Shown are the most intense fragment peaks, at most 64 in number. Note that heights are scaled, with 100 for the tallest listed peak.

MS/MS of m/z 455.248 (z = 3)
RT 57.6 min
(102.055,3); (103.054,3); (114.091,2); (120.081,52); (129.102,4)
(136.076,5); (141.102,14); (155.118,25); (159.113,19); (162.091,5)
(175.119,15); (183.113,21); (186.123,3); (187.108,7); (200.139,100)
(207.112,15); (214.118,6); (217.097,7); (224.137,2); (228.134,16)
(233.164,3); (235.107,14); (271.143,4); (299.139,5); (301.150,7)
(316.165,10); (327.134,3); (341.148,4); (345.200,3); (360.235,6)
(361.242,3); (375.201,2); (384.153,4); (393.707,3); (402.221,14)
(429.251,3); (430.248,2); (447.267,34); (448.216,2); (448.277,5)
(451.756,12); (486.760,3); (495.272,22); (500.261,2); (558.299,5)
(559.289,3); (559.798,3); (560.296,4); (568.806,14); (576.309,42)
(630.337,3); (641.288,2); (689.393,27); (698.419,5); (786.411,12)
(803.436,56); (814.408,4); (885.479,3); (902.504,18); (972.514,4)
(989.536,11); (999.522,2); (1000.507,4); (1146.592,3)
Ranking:
* NIFSVNLESGKR (confidence 99%)
Modified residues: none
Elemental formula: C59H98N18O19
Monoisotopic mass: 1362.7256 Da
Share of listed intensity explained: 79%
Bonds covered: 9 of 11
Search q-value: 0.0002
Taxon: Segatella baroniae
Neutral mass: 1362.722 Da
Residues whose order the peaks leave open: N1-I2, G10-K11
What each peak is:
(102.055,3) "imm E"; (103.054,3) "?"; (114.091,2) "?"; (120.081,52) "imm F"; (129.102,4) "?"
(136.076,5) "?"; (141.102,14) "?"; (155.118,25) "?"; (159.113,19) "internal SV-28"; (162.091,5) "?"
(175.119,15) "y_1"; (183.113,21) "?"; (186.123,3) "internal GK"; (187.108,7) "internal SV"; (200.139,100) "a_2"
(207.112,15) "internal FS-28"; (214.118,6) "internal VN"; (217.097,7) "internal FS-18"; (224.137,2) "y_4^2"; (228.134,16) "b_2"
(233.164,3) "?"; (235.107,14) "internal FS"; (271.143,4) "?"; (299.139,5) "?"; (301.150,7) "internal SVN"
(316.165,10) "?"; (327.134,3) "?"; (341.148,4) "?"; (345.200,3) "y_6^2"; (360.235,6) "y_3"
(361.242,3) "?"; (375.201,2) "b_3"; (384.153,4) "?"; (393.707,3) "y_7-17^2"; (402.221,14) "y_7^2"
(429.251,3) "?"; (430.248,2) "?"; (447.267,34) "y_4"; (448.216,2) "internal FSVN"; (448.277,5) "?"
(451.756,12) "y_8^2"; (486.760,3) "y_9-17^2"; (495.272,22) "y_9^2"; (500.261,2) "?"; (558.299,5) "y_5-18"
(559.289,3) "?"; (559.798,3) "y_10-18^2"; (560.296,4) "y_10-17^2"; (568.806,14) "y_10^2"; (576.309,42) "y_5"
(630.337,3) "?"; (641.288,2) "?"; (689.393,27) "y_6"; (698.419,5) "?"; (786.411,12) "y_7-17"
(803.436,56) "y_7"; (814.408,4) "?"; (885.479,3) "y_8-17"; (902.504,18) "y_8"; (972.514,4) "y_9-17"
(989.536,11) "y_9"; (999.522,2) "?"; (1000.507,4) "?"; (1146.592,3) "?"

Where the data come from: Sample origin: Segatella baroniae B14. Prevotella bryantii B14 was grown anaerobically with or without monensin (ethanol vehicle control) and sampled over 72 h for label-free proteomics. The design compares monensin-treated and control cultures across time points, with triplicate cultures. The sample: strain: B14; material: cells; medium: M2-B. Peptides were generated by digestion with trypsin. The fragmentation method was HCD, and the measurements were made on Q Exactive HF.